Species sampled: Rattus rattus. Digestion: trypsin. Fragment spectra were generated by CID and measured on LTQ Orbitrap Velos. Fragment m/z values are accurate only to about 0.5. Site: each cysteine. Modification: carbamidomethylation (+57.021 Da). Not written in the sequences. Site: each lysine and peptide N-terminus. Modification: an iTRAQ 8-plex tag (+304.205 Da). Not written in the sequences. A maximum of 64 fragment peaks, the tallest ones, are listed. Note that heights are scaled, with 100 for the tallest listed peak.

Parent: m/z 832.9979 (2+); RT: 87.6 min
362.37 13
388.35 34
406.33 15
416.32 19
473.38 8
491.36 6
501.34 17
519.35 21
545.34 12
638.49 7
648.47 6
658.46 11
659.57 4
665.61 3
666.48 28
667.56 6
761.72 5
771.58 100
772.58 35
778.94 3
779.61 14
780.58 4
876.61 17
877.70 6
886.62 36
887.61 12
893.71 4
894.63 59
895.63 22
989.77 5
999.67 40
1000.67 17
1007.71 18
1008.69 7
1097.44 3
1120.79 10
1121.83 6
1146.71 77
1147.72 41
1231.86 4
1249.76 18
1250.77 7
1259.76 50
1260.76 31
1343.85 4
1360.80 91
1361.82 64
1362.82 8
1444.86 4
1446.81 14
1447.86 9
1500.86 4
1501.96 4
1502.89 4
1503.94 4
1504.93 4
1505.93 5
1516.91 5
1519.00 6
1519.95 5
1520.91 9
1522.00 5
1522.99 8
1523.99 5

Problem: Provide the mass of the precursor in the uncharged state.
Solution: 1663.981 Da, obtained as 2 × (m/z − 1.00728).

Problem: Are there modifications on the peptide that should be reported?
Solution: No, there is none to report.

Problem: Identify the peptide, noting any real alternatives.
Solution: TIFLDLIELQR, high

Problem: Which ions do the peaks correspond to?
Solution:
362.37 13 unknown
388.35 34 unknown
406.33 15 b1
416.32 19 y3
473.38 8 unknown
491.36 6 unknown
501.34 17 b2-H2O
519.35 21 b2
545.34 12 y4
638.49 7 a3
648.47 6 b3-H2O
658.46 11 y5
659.57 4 y5 iso1
665.61 3 unknown
666.48 28 b3
667.56 6 b3 iso1
761.72 5 unknown
771.58 100 y6
772.58 35 y6 iso1
778.94 3 unknown
779.61 14 b4
780.58 4 b4 iso1
876.61 17 b5-H2O
877.70 6 b5-H2O iso1
886.62 36 y7
887.61 12 y7 iso1
893.71 4 unknown
894.63 59 b5
895.63 22 b5 iso1
989.77 5 b6-H2O
999.67 40 y8
1000.67 17 y8 iso1
1007.71 18 b6
1008.69 7 b6 iso1
1097.44 3 unknown
1120.79 10 b7
1121.83 6 b7 iso1
1146.71 77 y9
1147.72 41 y9 iso1
1231.86 4 b8-H2O
1249.76 18 b8
1250.77 7 b8 iso1
1259.76 50 y10
1260.76 31 y10 iso1
1343.85 4 unknown
1360.80 91 unknown
1361.82 64 unknown
1362.82 8 unknown
1444.86 4 unknown
1446.81 14 unknown
1447.86 9 unknown
1500.86 4 unknown
1501.96 4 unknown
1502.89 4 unknown
1503.94 4 unknown
1504.93 4 unknown
1505.93 5 unknown
1516.91 5 unknown
1519.00 6 unknown
1519.95 5 unknown
1520.91 9 unknown
1522.00 5 unknown
1522.99 8 unknown
1523.99 5 unknown

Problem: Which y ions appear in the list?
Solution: y3, y4, y5, y6, y7, y8, y9 and y10.

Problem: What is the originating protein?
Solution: Peroxisomal acyl-coenzyme A oxidase 3 (Acox3, Q63448, Rattus norvegicus), residues 372 to 382.

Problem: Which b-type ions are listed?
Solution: b1, b2, b3, b4, b5, b6, b7 and b8.

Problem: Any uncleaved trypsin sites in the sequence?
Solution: Missed cleavages: none.